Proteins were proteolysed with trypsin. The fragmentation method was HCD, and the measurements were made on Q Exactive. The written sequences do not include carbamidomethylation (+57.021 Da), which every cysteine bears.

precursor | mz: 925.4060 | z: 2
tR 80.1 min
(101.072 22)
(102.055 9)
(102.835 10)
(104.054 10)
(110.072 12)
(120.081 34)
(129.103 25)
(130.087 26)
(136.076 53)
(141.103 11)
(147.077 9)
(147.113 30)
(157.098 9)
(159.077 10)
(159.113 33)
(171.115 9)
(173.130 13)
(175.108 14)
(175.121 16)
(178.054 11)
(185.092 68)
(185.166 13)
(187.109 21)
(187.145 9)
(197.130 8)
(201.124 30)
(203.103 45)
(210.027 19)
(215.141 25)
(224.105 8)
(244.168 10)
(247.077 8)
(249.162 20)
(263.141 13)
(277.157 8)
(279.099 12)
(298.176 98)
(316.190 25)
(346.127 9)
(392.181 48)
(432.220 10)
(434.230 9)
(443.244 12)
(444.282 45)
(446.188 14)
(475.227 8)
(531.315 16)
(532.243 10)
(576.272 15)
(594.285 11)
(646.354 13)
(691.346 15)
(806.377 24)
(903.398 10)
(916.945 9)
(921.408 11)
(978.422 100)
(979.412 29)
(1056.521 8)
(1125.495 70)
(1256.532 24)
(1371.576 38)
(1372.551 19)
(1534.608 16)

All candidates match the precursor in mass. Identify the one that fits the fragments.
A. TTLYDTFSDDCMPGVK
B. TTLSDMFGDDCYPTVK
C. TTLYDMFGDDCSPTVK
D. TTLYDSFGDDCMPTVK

Which one? C, TTLYDMFGDDCSPTVK. Matched b and y fragment ions: 7 for A, 5 for B, 14 for C and 8 for D.

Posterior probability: 99%
Assigned peaks:
104.054  imm. M
120.081  imm. F
129.103  y1-H2O+
130.087  y1-NH3+
136.076  imm. Y
147.113  y1+
173.130  TV-CO internal
175.108  a2+
185.092  b2-H2O+
187.145  TL-CO internal
197.130  TL-H2O internal
201.124  TV internal
203.103  b2+
215.141  TL internal
247.077  DM internal
249.162  LY-CO internal
277.157  LY internal
279.099  YD internal
298.176  b3-H2O+
316.190  b3+
392.181  LYD internal
444.282  y4+
531.315  y5+
576.272  b5-H2O+
594.285  b5+
691.346  y6+
806.377  y7+
903.398  y8-H2O+
921.408  y8+
978.422  y9+
1125.495  y10+
1256.532  y11+
1371.576  y12+
1534.608  y13+